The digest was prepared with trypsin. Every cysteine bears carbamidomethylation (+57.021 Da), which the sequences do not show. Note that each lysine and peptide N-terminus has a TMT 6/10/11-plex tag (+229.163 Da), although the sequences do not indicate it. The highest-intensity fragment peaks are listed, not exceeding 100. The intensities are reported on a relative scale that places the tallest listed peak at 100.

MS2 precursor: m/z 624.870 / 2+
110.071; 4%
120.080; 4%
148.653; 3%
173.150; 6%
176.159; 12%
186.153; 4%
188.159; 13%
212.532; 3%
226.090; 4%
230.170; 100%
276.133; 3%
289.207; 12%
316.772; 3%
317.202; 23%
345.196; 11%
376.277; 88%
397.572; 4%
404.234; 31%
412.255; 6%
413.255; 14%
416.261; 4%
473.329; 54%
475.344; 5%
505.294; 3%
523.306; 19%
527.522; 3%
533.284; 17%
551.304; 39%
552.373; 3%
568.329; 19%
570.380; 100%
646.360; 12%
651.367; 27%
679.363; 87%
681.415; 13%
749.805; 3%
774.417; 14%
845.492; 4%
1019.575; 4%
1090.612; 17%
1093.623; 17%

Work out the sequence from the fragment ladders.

The precursor ion at m/z 624.870 carries charge 2+, so its neutral mass is 1247.725 Da.

Starting from water plus a proton (19.018), the y series reads from the C-terminus:
y1 376.277: +357.259 = K(+229.16)
y2 473.329: +97.052 = P
y3 570.380: +97.051 = P
Subtract the last y ion from the whole peptide (MH+): 678.35 = unidentified residues

Reading the b ions from the N-terminus, with a proton (1.007) as the start:
b1 317.202: +316.195 = S with the terminal +229.16
b2 404.234: +87.032 = S
b3 551.304: +147.070 = F
b4 679.363: +128.059 = Q
The last b ion falls 551.36 short of MH+ minus water, which corresponds to unidentified residues

Peptide match SSFQPPK; calc. mass 1247.728 Da.

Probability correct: 0.99
Ion assignments: 376.28 is y1, 473.33 is y2, 570.38 is y3, 317.20 is b1, 404.23 is b2, 551.30 is b3, 679.36 is b4, 552.37 is y3-H2O, 681.42 is y4-NH3, 289.21 is a1, 523.31 is a3, 651.37 is a4, 276.13 is FQ internal, 120.08 is imm. F, 230.17 is whole tag